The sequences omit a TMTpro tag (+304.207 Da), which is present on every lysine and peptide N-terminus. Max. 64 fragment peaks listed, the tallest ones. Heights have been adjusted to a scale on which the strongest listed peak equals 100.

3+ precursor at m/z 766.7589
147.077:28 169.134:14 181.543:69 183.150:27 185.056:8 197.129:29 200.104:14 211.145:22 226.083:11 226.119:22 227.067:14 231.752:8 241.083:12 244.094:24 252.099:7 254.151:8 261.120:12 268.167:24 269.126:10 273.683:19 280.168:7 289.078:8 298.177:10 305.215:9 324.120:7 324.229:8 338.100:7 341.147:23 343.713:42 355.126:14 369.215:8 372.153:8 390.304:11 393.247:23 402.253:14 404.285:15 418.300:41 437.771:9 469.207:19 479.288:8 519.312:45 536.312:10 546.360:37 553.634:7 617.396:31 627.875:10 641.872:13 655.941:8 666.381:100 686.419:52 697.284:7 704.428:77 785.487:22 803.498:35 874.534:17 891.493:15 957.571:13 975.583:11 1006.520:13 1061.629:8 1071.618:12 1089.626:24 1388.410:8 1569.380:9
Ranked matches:
1. IQASVATNPIITPVAQENQ 0.99
Formula: C94[13C]7H169N25[15N]2O33
Calculated mass: 2297.2552 Da
Mass error: -0.1 ppm
Share of listed intensity explained: 42%
Backbone bonds with an ion: 10 of 18
Source protein: Apolipoprotein E (Apoe, P08226)
Protein's organism: Mus musculus
Order not shown by the fragments: P9-E17
Matched peaks:
704.428	b(4)
686.419	b(4)-H2O
418.300	b(1)
546.360	b(2)
803.498	b(5)
617.396	b(3)
147.077	y(1)
244.094	y(2)-NH3
1089.626	b(8)
268.167	internal-PVA
785.487	b(5)-H2O
874.534	b(6)
957.571	b(7)-H2O
261.120	y(2)
1071.618	b(8)-H2O
390.304	a(1)
975.583	b(7)
298.177	internal-TPV
305.215	tag ion
369.215	internal-TPVA
372.153	y(3)-H2O
1061.629	a(8)
324.229	internal-PII
280.168	internal-TPV-H2O

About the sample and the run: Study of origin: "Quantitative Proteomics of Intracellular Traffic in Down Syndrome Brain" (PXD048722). Sample: Mus musculus. Experimental condition: strain: Ts65Dn x B6C3F1 offspring; material: cerebral cortex synaptic fraction; extract: Triton-insoluble synaptic fraction. Peptides were produced with trypsin as the protease. Tandem mass spectra were obtained on Orbitrap Fusion.